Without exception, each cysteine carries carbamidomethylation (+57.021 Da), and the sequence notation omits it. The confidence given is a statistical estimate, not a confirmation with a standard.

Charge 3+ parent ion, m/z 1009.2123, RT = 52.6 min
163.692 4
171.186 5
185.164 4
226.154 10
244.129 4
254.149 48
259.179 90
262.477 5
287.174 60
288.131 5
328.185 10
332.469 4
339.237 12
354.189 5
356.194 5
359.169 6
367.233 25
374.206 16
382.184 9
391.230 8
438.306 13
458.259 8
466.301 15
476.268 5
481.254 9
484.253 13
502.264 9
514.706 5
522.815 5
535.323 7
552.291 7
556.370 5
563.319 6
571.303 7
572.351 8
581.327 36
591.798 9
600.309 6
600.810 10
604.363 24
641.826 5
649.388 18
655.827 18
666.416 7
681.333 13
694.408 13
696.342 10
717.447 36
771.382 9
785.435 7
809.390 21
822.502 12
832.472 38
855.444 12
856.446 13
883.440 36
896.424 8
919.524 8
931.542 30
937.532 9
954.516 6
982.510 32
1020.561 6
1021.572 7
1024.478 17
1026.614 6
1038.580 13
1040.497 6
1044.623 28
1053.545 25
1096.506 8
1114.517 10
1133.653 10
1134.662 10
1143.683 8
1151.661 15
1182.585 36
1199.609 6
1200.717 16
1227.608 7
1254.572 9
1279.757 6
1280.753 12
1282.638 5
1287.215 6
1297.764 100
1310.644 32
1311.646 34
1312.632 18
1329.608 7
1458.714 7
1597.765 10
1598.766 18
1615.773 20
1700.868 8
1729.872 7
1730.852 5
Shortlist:
1. (+26)-FLSQPFHVAEQFTGIPGVLVDIKDTIK - moderate, 75%
Precursor neutral mass: 3024.615 Da
Peak labels:
1297.764: y12
259.179: a2
287.174: b2
254.149: int(PGV)
832.472: y7
717.447: y6
1182.585: b10
581.327: int(PGVLVD)
883.440: b7
1311.646: b11+i
1310.644: b11
982.510: b8
931.542: y8
1044.623: y9
367.233: int(IPGV)
1053.545: b9
604.363: y5
1615.773: b14
649.388: y12²⁺
655.827: b11²⁺
1598.766: b14-NH3
374.206: b3
1200.717: y11
466.301: int(PGVLV)
681.333: int(PFHVAE)
484.253: b4-H2O
856.446: a7+i
855.444: a7
1597.765: b14-H2O
328.185: int(LVD)
502.264: b4
591.798: b10²⁺
382.184: int(PFH)
481.254: int(PFHV)
458.259: y4-H2O
572.351: y10²⁺
1143.683: y10
552.291: int(PFHVA)
954.516: a8
1279.757: y12-H2O
1026.614: y9-H2O
476.268: y4
522.815: y9²⁺
356.194: b3-H2O
244.129: int(KD)

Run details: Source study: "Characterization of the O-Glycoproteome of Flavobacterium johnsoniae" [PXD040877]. Sampled organism(s): Flavobacterium johnsoniae UW101. Sample details: strain: UW101; material: soluble fraction; extract: SDS-PAGE gel bands, trypsin digest. The digest was prepared with trypsin. Data acquired on Orbitrap Fusion Lumos.